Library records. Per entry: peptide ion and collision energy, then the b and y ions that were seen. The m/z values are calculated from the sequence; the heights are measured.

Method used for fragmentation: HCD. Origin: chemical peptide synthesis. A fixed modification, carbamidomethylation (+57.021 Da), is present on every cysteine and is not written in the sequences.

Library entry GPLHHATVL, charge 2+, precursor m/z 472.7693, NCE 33
132.102 37 y1
155.081 28 b2
231.170 30 y2
268.166 3 b3
271.645 5 b5^2
307.164 25 b6^2
357.688 100 b7^2
405.224 19 b4
407.222 19 b8^2
444.259 2 y8^2
540.314 8 y5
542.283 35 b5
613.320 33 b6
677.373 8 y6
714.368 65 b7
790.457 5 y7
813.437 14 b8

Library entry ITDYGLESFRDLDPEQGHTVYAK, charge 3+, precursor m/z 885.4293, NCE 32
147.113 22 y1
215.139 52 b2
218.150 18 y2
330.166 42 b3
359.698 3 y6^2
381.213 33 y3
480.282 20 y4
550.251 14 b5
565.285 54 y10^2
581.329 28 y5
649.307 3 b11^2
718.388 13 y6
763.362 3 b13^2
775.410 27 y7
792.377 3 b7
814.905 4 y14^2
876.410 4 b15^2
879.409 4 b8
888.439 6 y15^2
903.468 15 y8
931.955 17 y16^2
996.477 24 y17^2
1053.019 14 y18^2
1081.529 51 y19^2
1129.564 100 y10
1163.061 31 y20^2
1182.579 4 b10
1220.574 46 y21^2
1244.591 8 y11
1271.098 26 y22^2
1297.606 6 b11
1410.690 3 b12
1525.717 28 b13

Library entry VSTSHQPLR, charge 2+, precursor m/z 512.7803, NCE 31
175.119 34 y1
187.108 21 b2
325.690 26 y5^2
369.206 29 y6^2
385.256 67 y3
419.730 54 y7^2
463.246 100 y8^2
512.246 27 b5
640.305 7 b6
650.373 31 y5
737.405 35 y6
838.453 45 y7
925.485 28 y8

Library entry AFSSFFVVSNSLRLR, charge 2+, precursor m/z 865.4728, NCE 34
175.119 100 y1
219.113 29 b2
288.203 17 y2
306.145 13 b3
393.177 12 b4
472.785 11 y8^2
540.245 10 b5
669.388 13 y11^2
712.904 17 y12^2
756.420 19 y13^2
786.382 11 b7
845.495 23 y7
944.564 29 y8
1190.700 13 y10

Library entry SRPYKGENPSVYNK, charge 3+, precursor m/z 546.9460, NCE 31
131.081 14 y2^2
147.113 68 y1
244.140 24 b2
261.156 43 y2
354.190 41 y6^2
409.711 56 b7^2
424.219 26 y3
466.733 19 b8^2
504.257 33 b4
515.259 38 b9^2
558.775 29 b10^2
608.309 71 b11^2
610.320 35 y5
689.841 44 b12^2
698.349 24 y12^2
707.372 100 y6
746.863 25 b13^2
818.416 21 b7

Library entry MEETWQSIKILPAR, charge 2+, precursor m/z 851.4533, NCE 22
175.119 20 y1
343.209 100 y3
456.293 71 y4
569.377 46 y5
606.367 19 y10^2
656.890 75 y11^2
677.260 20 b5
697.472 64 y6
721.412 79 y12^2
785.933 18 y13^2
805.319 18 b6
810.556 19 y7
897.588 57 y8
1025.647 50 y9
1133.530 13 b9
1246.614 61 b10
1359.698 80 b11

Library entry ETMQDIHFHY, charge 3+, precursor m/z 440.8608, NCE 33
182.081 83 y1
302.137 62 y4^2
319.140 100 y2
358.679 45 y5^2
416.193 32 y6^2
466.208 65 y3
480.222 23 y7^2
545.742 16 y8^2
603.267 62 y4
716.352 20 y5
831.378 57 y6
959.437 15 y7